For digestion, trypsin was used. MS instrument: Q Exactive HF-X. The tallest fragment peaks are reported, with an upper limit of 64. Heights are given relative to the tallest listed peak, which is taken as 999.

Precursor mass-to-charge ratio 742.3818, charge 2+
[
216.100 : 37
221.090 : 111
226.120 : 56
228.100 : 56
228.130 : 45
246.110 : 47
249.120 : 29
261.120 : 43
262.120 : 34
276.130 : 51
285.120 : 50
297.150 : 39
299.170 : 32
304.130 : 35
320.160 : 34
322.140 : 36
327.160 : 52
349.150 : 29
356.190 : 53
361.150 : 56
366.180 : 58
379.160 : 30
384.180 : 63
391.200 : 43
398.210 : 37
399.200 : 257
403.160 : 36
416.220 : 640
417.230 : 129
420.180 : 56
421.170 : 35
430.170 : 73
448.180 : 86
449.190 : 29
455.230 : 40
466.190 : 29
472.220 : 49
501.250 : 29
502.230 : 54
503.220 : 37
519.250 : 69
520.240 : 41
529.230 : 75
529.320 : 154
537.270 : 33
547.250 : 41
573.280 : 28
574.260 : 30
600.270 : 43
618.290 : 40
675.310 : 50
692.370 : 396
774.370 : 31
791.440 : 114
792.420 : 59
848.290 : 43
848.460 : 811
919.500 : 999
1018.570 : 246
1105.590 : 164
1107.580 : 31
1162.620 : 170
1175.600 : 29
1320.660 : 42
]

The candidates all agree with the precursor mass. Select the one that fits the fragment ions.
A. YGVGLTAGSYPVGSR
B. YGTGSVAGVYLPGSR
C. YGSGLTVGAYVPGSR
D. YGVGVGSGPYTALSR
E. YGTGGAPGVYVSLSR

Pick B, YGTGSVAGVYLPGSR. b and y ions that find a matching peak: 3 for A, 12 for B, 2 for C, 4 for D and 5 for E.

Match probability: 99%
What each peak is:
| m/z | ion |
|---|---|
| 416.22 | y4 |
| 692.37 | y6 |
| 791.44 | y7 |
| 848.46 | y8 |
| 919.50 | y9 |
| 1018.57 | y10 |
| 1105.59 | y11 |
| 1162.62 | y12 |
| 221.09 | b2 |
| 322.14 | b3 |
| 379.16 | b4 |
| 466.19 | b5 |
| 398.21 | y4-H2O |
| 399.20 | y4-NH3 |
| 304.13 | b3-H2O |
| 361.15 | b4-H2O |
| 448.18 | b5-H2O |
| 547.25 | b6-H2O |
| 618.29 | b7-H2O |
| 675.31 | b8-H2O |
| 774.37 | b9-H2O |
| 246.11 | TGS internal |
| 320.16 | GVY internal |